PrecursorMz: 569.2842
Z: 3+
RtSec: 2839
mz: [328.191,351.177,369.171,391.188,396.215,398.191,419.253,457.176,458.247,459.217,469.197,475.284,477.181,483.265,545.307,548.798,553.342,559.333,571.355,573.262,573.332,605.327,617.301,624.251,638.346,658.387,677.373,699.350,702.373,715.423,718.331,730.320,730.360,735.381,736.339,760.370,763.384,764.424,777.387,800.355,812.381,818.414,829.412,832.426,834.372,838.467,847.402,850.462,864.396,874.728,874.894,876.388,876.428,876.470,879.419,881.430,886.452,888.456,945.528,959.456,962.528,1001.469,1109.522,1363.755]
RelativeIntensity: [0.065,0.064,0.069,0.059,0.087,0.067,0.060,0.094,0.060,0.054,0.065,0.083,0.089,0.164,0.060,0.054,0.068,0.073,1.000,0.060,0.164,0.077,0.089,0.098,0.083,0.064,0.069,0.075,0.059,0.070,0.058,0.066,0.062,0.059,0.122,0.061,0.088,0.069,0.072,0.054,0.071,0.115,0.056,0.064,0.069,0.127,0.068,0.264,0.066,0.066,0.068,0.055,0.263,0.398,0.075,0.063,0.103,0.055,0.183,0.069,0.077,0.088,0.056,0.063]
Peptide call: DSHHFLMSLYAGISK (90%)
Calculated monoisotopic mass: 1704.8294 Da; Intensity explained: 9%; Bonds covered: 6 of 14; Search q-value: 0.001; Order not shown by the fragments: D1-H4, S8-L9, A11-K15
Identified fragments: 838.467: y(8) | 624.251: b(5) | 477.181: b(4) | 638.346: y(6) | 475.284: y(5) | 369.171: b(6)++ | 469.197: b(8)-H2O++

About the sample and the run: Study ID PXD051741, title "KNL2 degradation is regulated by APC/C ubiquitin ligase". Sample species: Arabidopsis thaliana. The sample: extract: IgG bead affinity purification, in-gel tryptic digest. Digestion was done with trypsin. Measured on maXis.